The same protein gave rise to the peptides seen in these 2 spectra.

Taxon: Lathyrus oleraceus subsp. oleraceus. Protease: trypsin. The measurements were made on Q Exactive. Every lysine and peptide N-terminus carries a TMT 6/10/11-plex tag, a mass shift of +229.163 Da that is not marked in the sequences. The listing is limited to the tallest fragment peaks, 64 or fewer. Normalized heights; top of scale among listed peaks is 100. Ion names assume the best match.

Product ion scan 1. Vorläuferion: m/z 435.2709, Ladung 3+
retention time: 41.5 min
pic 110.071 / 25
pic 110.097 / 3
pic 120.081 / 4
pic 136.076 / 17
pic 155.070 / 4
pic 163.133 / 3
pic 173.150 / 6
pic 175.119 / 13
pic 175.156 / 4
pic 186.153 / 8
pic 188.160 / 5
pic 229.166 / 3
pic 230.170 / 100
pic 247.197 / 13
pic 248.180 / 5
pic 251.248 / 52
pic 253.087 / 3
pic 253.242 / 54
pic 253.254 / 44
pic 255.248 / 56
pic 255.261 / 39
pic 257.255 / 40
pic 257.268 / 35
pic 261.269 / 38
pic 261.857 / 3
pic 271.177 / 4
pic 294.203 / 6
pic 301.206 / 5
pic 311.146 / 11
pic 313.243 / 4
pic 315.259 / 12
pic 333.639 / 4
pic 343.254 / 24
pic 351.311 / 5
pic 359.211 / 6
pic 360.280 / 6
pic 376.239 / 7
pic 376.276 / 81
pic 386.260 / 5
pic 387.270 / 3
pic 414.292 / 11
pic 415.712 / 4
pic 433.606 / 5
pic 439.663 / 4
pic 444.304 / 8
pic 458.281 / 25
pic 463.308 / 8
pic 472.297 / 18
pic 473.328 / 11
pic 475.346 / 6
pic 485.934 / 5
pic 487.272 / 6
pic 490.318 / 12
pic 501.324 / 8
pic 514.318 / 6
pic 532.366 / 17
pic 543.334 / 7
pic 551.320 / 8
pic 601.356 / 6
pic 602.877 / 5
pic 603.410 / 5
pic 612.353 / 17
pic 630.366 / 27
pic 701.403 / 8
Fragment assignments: 376.276 (y1 +K) | 475.346 (y2 +V) | 532.366 (y3 +G) | 343.254 (b1 +L) | 472.297 (b2 +E) | 543.334 (b3 +A) | 630.366 (b4 +S) | 701.403 (b5 +A) | 612.353 (b4-H2O) | 315.259 (a1) | 444.304 (a2) | 230.170 (tag ion)
Match: LEASAAGVK [99%]

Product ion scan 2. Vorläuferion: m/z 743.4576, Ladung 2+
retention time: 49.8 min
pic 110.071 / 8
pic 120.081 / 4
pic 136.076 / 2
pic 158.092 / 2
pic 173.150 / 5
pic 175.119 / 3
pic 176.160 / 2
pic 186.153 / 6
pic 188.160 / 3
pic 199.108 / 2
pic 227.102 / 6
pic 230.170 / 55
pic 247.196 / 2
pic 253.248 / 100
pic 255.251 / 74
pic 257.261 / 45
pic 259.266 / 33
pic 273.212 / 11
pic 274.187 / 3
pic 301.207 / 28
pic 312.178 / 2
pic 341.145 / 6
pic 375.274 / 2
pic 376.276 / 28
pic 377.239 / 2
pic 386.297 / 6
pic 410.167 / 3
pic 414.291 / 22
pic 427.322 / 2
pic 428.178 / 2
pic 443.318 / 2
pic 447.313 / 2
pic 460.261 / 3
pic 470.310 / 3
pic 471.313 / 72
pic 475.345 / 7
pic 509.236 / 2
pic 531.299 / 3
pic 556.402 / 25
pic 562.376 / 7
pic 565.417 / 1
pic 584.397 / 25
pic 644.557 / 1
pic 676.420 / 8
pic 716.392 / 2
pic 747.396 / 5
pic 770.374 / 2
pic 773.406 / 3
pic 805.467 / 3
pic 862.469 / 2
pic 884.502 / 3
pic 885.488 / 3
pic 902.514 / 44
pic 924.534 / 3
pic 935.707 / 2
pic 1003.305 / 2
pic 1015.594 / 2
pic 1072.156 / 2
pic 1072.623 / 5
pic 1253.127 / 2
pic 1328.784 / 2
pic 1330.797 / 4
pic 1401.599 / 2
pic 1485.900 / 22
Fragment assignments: 376.276 (y1 +K) | 475.345 (y2 +V) | 562.376 (y3 +S) | 676.420 (y4 +N) | 805.467 (y5 +E) | 902.514 (y6 +P) | 1015.594 (y7 +I) | 1072.623 (y8 +G) | 301.207 (b1 +A) | 414.291 (b2 +L) | 471.313 (b3 +G) | 584.397 (b4 +I) | 924.534 (b7 +PEN) | 884.502 (y6-H2O) | 885.488 (y6-NH3) | 273.212 (a1) | 386.297 (a2) | 443.318 (a3) | 556.402 (a4) | 1485.900 (p) | 341.145 (internal-PEN) | 428.178 (internal-PENS) | 230.170 (tag ion)
Match: ALGIPENSVK [99%]

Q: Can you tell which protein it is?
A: CBM20 domain-containing protein (KIW84_066600, A0A9D4WIK2, Pisum sativum).

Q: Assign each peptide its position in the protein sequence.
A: ALGIPENSVK (645-654), LEASAAGVK (788-796).

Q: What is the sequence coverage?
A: Of the 1172 residues in the protein, the peptides cover 19, or 2%.